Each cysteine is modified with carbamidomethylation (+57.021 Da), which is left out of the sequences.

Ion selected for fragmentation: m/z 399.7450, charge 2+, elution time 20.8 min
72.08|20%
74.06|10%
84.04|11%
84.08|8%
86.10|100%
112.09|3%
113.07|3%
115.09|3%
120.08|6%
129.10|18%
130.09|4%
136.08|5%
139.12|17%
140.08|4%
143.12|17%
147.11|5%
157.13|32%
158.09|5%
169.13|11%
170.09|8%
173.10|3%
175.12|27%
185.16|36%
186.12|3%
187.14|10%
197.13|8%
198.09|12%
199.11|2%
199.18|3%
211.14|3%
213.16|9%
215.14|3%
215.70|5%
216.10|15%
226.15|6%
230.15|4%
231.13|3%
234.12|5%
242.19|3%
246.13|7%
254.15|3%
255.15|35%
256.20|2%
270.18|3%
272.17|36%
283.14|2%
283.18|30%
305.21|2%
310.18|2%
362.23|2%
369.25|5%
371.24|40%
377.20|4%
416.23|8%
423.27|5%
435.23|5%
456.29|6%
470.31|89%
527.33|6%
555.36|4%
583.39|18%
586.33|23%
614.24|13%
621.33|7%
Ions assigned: 175.12 is y1 | 272.17 is y2 | 371.24 is y3 | 470.31 is y4 | 583.39 is y5 | 216.10 is b3 | 158.09 is y1-NH3 | 255.15 is y2-NH3 | 362.23 is y7-H2O++ | 198.09 is b3-H2O | 169.13 is internal VP-CO | 185.16 is internal LV-CO | 187.14 is internal TL-CO | 197.13 is internal VP | 213.16 is internal LV | 215.14 is internal TL | 72.08 is V immonium | 74.06 is T immonium | 86.10 is L/I immonium | 112.09 is R-NH3 immonium
Sequences that fit:
  GGTLVVPR [good]
Mods: none | Formula: C35H63N11O10 | Precursor error: -0.6 ppm | Share of listed intensity explained: 61% | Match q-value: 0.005 | Source protein: C-type lectin domain family 3 member A (Clec3a, Q9EPW4) | Measured neutral mass: 797.475 Da | Residues the ladder does not order: G1-T3

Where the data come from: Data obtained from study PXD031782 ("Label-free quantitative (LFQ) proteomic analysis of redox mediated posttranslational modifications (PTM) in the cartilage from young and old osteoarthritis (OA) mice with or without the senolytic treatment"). The biological material was derived from Mus musculus. Sample details: strain: C57BL/6; material: knee joint cartilage; health: osteoarthritis (anterior cruciate ligament transection). The peptides result from digestion with trypsin. Acquired on Q Exactive HF.